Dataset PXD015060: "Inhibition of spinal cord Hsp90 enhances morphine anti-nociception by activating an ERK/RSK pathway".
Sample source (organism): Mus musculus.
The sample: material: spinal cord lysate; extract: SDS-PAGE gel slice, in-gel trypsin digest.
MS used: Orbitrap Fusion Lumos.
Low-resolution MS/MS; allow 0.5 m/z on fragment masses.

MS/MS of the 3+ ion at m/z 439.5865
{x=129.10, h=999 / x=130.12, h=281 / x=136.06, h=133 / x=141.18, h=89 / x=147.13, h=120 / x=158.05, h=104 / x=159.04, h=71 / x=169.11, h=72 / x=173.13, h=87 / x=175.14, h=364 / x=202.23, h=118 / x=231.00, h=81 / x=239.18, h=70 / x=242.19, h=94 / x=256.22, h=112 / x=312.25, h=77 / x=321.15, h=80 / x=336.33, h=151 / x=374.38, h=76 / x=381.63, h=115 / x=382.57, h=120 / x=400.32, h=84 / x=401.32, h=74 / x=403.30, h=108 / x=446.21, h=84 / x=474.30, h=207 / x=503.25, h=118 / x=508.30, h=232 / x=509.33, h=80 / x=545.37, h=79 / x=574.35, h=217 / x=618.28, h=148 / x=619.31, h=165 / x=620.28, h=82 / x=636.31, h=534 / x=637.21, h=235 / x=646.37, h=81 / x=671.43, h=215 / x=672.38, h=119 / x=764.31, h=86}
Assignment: RVM(ox)AATPASLKR
Assignment confidence: 0.99
Molecular formula: C55H101N19O16S; Cleavages seen: 8 of 11; Source protein: CAP-Gly domain-containing linker protein 1 (Clip1, Q922J3); Position in protein: 297-308; Taxon: Mus musculus; Order not fixed by the main ion series: R1-V2, S9-K11
Peak annotations: {"a1": 129.10, "y1": 175.14, "b3++": 202.23, "b2-NH3": 239.18, "b2": 256.22, "y6++": 336.33, "b3": 403.30, "b4": 474.30, "y4": 503.25, "b5": 545.37, "y5": 574.35, "b6": 646.37, "y6": 671.43, "y6 13C": 672.38}